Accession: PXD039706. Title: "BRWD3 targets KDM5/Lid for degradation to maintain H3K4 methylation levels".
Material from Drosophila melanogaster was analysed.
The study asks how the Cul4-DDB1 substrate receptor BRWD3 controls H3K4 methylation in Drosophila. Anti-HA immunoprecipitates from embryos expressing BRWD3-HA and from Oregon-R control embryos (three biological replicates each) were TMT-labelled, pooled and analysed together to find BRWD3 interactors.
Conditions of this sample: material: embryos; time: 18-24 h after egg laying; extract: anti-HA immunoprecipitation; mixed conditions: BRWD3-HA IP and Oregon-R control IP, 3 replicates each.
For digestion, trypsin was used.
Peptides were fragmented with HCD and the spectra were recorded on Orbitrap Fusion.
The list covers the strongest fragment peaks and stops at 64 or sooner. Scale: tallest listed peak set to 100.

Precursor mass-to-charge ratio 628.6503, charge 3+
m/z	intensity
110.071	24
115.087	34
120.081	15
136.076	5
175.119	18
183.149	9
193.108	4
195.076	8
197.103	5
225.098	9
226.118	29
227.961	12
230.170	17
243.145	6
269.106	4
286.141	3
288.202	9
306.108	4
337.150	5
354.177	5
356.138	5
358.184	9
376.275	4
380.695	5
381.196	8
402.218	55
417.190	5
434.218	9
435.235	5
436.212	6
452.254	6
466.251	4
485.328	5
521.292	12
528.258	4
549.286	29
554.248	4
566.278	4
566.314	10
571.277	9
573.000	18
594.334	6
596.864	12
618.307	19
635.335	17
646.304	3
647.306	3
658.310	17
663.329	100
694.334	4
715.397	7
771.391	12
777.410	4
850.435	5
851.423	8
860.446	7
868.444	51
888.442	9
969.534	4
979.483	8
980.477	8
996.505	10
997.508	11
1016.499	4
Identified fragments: y1+ +R = 175.119, y3+ +MQ = 434.218, y4+ +H = 571.277, y4++ = 286.141, y5+ +S = 658.310, y6+ +L = 771.391, y7+ +P = 868.444, y8+ +Q = 996.505, b2+ +[+229.1629]-GD = 402.218, b3+ +F = 549.286, b4+ +N = 663.329, b6+ +PQ = 888.442, b7+ +Q = 1016.499, y3-NH3+ = 417.190, y4-NH3+ = 554.248, y7-H2O+ = 850.435, y7-NH3+ = 851.423, y8-NH3+ = 979.483, b4-NH3+ = 646.304, a3+ = 521.292, a4+ = 635.335, a6+ = 860.446, internal-SH-CO = 197.103, internal-SH = 225.098, internal-PQ = 226.118, internal-HM = 269.106, internal-PQQ = 354.177, internal-SHM = 356.138, internal-PLSH = 435.235, internal-PLSHM = 566.278, internal-PLSHMQ = 694.334, H immonium = 110.071, F immonium = 120.081, tag ion = 230.170, y8+ 13C = 997.508
Top hit: [+229.1629]-GDFNPQQPLSHMQR (almost certain)
Formula: C78[13C]4H127N24[15N]O24S
Share of listed intensity explained: 69%
Cleavages seen: 10 of 13
From protein: Cytokine-like nuclear factor N-PAC (Ndf, Q8T079)
Residues: 541-554
Protein's organism: Drosophila melanogaster
Order taken from the database: G1-D2, P5-Q6, M12-Q13